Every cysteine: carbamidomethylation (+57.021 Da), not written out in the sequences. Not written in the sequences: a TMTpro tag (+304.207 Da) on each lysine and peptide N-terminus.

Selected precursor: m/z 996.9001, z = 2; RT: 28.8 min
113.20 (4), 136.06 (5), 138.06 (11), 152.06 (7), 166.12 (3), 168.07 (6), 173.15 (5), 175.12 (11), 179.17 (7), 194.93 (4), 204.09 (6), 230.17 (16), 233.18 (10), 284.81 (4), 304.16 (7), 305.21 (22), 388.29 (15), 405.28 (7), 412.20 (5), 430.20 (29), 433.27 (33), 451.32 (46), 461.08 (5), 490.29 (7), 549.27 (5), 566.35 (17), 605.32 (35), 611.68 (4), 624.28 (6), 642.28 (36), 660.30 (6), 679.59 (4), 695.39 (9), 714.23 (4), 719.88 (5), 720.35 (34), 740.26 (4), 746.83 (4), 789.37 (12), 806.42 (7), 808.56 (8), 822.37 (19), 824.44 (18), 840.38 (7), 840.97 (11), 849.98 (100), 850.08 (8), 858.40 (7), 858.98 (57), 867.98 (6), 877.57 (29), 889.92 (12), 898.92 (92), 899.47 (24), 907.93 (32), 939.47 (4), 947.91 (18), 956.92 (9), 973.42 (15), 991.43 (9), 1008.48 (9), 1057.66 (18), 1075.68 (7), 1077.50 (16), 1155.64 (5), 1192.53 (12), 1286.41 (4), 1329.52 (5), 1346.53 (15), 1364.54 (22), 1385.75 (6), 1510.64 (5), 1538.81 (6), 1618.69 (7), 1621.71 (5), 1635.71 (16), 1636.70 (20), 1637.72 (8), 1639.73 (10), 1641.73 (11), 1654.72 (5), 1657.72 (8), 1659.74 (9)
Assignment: QGDDS(+79.97)S(+79.97)DEEDK [very high, 99%]
Modified residues: phosphorylation on S5 and phosphorylation on S6 | Mass error: -2.0 ppm | Bonds covered: 8 of 10 | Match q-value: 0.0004 | Protein: Syntaxin-4 (STX4, Q12846) | Location: 10-20 | Protein's organism: Homo sapiens | Neutral mass: 1991.786 Da
Peaks accounted for:
305.21	cleaved tag
405.28	a1
433.27	b1
451.32	y1
490.29	b2
566.35	y2
605.32	b3
695.39	y3
720.35	b4
789.37	b5-H3PO4
806.42	y4-H2O
824.44	y4
947.91	p-H3PO4++
1008.48	y6-H3PO4

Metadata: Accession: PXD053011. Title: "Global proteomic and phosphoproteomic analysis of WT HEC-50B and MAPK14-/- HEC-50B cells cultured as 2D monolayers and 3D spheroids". The material is from Homo sapiens. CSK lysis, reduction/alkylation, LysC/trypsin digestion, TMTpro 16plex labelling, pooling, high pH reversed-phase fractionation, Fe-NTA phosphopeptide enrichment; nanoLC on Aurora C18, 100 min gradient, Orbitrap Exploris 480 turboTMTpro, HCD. Conditions of this sample: strain: HEC-50B; material: cells; time: 12 days culture; extract: phosphopeptides (Fe-NTA enrichment); mixed conditions: wild type and MAPK14 knockout, 2D monolayer and 3D spheroid; fraction: 2. Protease: trypsin. Fragmentation by HCD; spectra measured on Orbitrap Exploris 480.